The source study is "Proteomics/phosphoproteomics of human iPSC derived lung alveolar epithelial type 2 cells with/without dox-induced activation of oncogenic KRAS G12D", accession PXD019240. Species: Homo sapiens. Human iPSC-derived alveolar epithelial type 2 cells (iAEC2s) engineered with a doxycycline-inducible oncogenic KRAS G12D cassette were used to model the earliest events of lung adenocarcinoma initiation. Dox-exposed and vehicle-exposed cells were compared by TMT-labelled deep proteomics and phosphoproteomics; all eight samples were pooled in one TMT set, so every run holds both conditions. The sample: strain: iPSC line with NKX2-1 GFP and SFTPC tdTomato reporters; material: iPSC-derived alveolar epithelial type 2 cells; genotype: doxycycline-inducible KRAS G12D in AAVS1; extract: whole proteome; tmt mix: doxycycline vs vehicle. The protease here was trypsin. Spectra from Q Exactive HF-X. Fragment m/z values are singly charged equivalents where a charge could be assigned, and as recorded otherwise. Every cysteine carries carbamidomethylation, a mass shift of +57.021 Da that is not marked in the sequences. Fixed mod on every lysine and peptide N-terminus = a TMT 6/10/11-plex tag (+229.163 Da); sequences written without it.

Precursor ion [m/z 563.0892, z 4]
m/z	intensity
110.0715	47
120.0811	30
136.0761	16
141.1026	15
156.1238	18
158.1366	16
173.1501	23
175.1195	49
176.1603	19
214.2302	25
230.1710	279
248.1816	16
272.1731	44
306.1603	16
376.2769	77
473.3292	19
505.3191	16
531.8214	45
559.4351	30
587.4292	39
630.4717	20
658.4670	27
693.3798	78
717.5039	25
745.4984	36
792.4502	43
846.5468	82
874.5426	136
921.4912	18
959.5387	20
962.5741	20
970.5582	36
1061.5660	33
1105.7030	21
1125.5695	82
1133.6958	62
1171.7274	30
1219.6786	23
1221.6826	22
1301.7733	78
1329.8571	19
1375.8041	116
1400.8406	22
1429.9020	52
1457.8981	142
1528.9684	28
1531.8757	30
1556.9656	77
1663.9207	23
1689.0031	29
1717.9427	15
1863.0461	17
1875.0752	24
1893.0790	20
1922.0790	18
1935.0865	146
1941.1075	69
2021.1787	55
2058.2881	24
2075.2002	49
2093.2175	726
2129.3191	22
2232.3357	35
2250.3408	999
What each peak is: intact tag (230.17) | y1 (376.28) | y2 (505.32) | a1 (559.44) | b1 (587.43) | a2 (630.47) | b2 (658.47) | y4 (693.38) | a3 (717.50) | b3 (745.50) | y5 (792.45) | a4 (846.55) | b4 (874.54) | y6 (921.49) | y8 (1375.80) | a7 (1429.90) | b7 (1457.90) | a8 (1528.97) | b8 (1556.97)
Top hit: KASEPKEVMGEK
Estimated probability: 0.99
Molecular formula: C88[13C]16H177N19[15N]4O28S | Error: +0.2 ppm | Share of listed intensity explained: 29% | Stretches of unproven order: P5-K6, M9-G10